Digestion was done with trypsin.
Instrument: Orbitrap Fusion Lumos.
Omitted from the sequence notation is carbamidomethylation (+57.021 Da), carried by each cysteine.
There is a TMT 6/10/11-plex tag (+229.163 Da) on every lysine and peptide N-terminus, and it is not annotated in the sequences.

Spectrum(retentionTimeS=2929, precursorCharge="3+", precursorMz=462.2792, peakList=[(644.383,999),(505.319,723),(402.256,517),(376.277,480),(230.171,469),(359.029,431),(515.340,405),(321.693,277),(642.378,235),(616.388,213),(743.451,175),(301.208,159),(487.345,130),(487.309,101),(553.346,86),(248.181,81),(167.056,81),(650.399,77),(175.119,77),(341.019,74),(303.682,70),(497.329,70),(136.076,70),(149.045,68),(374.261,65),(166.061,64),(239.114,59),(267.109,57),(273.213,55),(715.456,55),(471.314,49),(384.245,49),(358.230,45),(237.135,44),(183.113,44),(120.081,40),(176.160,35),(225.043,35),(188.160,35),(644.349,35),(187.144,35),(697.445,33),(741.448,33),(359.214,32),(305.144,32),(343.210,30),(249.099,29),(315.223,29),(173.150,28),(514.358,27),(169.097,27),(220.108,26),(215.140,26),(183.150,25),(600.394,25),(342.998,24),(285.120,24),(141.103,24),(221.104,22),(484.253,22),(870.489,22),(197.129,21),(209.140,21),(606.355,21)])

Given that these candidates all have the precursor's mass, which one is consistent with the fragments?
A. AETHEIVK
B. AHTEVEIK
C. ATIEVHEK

C
For the b and y ions, the match counts are 2 for A, 2 for B and 11 for C.

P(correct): 99%
Peak assignments: 187.144 TI-CO internal | 197.129 TI-H2O internal | 209.140 VH-CO internal | 215.140 TI internal | 230.171 tag ion | 237.135 VH internal | 239.114 HE-CO internal | 249.099 HE-H2O internal | 267.109 HE internal | 273.213 a1 | 301.208 b1 | 321.693 y3^2 | 374.261 a2 | 376.277 y1 | 384.245 b2-H2O | 402.256 b2 | 487.309 y2-H2O | 487.345 a3 | 497.329 b3-H2O | 505.319 y2 | 515.340 b3 | 616.388 a4 | 642.378 y3 | 644.383 b4 | 715.456 a5 | 741.448 y4 | 743.451 b5 | 870.489 y5